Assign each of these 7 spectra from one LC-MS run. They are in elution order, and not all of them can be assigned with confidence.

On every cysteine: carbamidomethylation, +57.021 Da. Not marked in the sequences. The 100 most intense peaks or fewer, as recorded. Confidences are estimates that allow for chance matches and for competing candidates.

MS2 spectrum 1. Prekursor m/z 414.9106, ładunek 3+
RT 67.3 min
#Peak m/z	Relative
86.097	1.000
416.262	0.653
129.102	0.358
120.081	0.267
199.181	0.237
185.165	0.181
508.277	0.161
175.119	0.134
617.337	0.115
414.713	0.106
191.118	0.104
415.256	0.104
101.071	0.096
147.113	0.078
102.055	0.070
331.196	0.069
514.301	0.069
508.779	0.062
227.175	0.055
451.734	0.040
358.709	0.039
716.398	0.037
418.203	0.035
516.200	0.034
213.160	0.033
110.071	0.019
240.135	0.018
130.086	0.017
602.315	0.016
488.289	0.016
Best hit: LLLGDKAAEPSK isolated at M+1
Assignment confidence: probable
Other contenders: none in contention
Annotated peaks:
86.097,imm(L/I)
129.102,y1-H2O
199.181,a2
508.277,y10^2+
147.113,y1
102.055,imm(E)
331.196,y3
508.779,y10^2+ isotope
227.175,b2
451.734,y9^2+
130.086,y1-NH3
602.315,y6

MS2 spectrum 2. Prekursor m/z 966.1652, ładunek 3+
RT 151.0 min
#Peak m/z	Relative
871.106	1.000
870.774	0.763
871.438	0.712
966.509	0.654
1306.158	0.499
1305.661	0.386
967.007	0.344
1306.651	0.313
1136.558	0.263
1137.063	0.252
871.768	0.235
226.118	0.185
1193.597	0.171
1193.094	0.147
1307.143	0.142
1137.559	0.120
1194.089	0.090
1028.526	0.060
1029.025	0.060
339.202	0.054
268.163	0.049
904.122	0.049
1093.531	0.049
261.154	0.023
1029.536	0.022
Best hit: VSVPQLSEGLCGASRPGHFEGVATVVNK isolated at M+1
Assignment confidence: possible
Other contenders: none in contention
Annotated peaks:
871.106,y25^3+ isotope
870.774,y25^3+
871.438,y25^3+ 2nd isotope
1306.158,y25^2+ isotope
1305.661,y25^2+
1306.651,y25^2+ 2nd isotope
1136.558,y22^2+
1137.063,y22^2+ isotope
871.768,y25^3+ 3rd isotope
226.118,internal PQ
1193.597,y23^2+ isotope
1193.094,y23^2+
1307.143,y25^2+ 3rd isotope
1137.559,y22^2+ 2nd isotope
1194.089,y23^2+ 2nd isotope
1028.526,y20^2+
1029.025,y20^2+ isotope
339.202,internal PQL
268.163,b3-H2O
261.154,y2

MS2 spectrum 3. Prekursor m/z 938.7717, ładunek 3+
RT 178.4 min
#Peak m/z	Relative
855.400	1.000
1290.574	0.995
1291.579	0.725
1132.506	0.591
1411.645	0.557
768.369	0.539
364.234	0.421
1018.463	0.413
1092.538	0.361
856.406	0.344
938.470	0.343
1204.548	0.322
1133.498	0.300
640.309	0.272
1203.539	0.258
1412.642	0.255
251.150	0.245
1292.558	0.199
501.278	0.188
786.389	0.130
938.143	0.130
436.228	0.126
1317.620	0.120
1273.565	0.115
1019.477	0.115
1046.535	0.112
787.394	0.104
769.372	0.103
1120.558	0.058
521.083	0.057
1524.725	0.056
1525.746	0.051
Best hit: LHLIANEN[+0.9840]GEFDGISANYSGAGFTGMK
Assignment confidence: likely
Other contenders: LHLIAN[+0.9840]ENGEFDGISANYSGAGFTGMK - unlikely
Annotated peaks under the best match:
855.400,y9
1290.574,y13
1291.579,y13 isotope
1132.506,y11
1411.645,b13
768.369,y8
364.234,b3
1018.463,y10
1092.538,b10
856.406,y9 isotope
1204.548,y12 isotope
640.309,y6
1203.539,y12
1412.642,b13 isotope
251.150,b2
769.372,y8 isotope
1524.725,b14

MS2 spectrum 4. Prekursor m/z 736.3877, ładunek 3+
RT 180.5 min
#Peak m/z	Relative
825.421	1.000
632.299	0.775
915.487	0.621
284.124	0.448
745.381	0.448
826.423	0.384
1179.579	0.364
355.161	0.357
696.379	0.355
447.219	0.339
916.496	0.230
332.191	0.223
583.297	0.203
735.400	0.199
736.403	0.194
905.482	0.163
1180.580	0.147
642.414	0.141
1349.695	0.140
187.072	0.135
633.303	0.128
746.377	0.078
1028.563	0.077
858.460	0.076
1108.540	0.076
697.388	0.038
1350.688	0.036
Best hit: HINFAIEPGEAIGIIGQN[+0.9840]GAGK
Assignment confidence: confident
Other contenders: none in contention
Annotated peaks:
825.421,b7
632.299,y7
915.487,y10
284.124,internal EPG
745.381,y8
826.423,b7 isotope
1179.579,b11
355.161,internal PGEA
696.379,b6
447.219,y5
916.496,y10 isotope
332.191,y4
583.297,b5
1180.580,b11 isotope
1349.695,b13
187.072,internal GE
633.303,y7 isotope
746.377,y8 isotope
1028.563,y11
858.460,y9
1108.540,b10
697.388,b6 isotope
1350.688,b13 isotope

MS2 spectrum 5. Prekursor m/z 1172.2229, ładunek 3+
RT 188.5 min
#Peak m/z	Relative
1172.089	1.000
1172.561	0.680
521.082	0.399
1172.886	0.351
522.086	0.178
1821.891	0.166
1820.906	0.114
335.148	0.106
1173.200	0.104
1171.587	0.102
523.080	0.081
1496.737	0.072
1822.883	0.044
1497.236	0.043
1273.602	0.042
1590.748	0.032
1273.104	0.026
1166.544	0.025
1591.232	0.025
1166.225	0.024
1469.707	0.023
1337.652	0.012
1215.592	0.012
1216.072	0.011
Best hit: AQEFTTYKDGQSAMMIHVLQGERELISDCR isolated at M+1
Assignment confidence: possible
Other contenders: none in contention
Annotated peaks:
335.148,y2
1273.602,y22^2+ isotope
1273.104,y22^2+
1166.225,precursor-NH3^3+
1215.592,y21^2+

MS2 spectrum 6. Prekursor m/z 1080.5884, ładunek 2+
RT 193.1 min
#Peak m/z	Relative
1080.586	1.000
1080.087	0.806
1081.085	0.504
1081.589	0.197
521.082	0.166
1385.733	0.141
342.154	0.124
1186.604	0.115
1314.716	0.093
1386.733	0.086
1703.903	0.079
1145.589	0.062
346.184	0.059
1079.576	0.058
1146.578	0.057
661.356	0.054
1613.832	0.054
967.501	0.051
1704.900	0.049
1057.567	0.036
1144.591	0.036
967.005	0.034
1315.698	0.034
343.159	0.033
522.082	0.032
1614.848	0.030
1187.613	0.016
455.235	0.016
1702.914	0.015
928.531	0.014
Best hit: ILGYVDIAKEEGAEVLIGGGR isolated at M+1
Assignment confidence: probable
Other contenders: none in contention
Annotated peaks:
1080.586,precursor^2+ isotope
1080.087,precursor^2+
1081.085,precursor^2+ 2nd isotope
1081.589,precursor^2+ 3rd isotope
1385.733,y14
1186.604,y12
1314.716,y13
1386.733,y14 isotope
346.184,y4
661.356,b6
1613.832,y16
967.501,y19^2+ isotope
1057.567,y11
967.005,y19^2+
1614.848,y16 isotope
1187.613,y12 isotope
928.531,y10

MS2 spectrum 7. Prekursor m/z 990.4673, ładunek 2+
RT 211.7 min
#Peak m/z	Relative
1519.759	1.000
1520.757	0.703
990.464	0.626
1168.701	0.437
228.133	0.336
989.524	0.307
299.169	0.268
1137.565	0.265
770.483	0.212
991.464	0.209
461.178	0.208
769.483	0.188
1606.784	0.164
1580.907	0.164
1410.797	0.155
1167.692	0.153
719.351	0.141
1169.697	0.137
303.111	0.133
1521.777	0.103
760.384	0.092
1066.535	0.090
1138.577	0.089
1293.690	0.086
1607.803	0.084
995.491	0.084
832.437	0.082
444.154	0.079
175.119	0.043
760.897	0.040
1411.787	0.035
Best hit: GMNASPEGVAAYLSEN[+0.9840]AGKL
Assignment confidence: likely
Other contenders: none in contention
Annotated peaks:
1519.759,y15
1520.757,y15 isotope
990.464,precursor^2+
228.133,internal GVA
299.169,internal GVAA
1137.565,y11
461.178,b5
1606.784,y16
719.351,y7
303.111,b3
760.384,y15^2+
1066.535,y10
1138.577,y11 isotope
995.491,y9
832.437,y8
444.154,b5-NH3

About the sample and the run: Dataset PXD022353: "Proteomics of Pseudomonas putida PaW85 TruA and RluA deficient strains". In terms of species, the sample is from Pseudomonas putida KT2440. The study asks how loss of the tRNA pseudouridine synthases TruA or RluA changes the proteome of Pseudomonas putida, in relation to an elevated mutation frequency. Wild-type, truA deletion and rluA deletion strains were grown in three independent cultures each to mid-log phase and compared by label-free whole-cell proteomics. Recorded for this sample: strain: PaW85 (KT2440 isogenic); material: whole cells; genotype: wild type; medium: M9 glucose + casamino acids; time: mid-log phase. The enzyme used for digestion was trypsin. Instrument of acquisition: LTQ Orbitrap XL.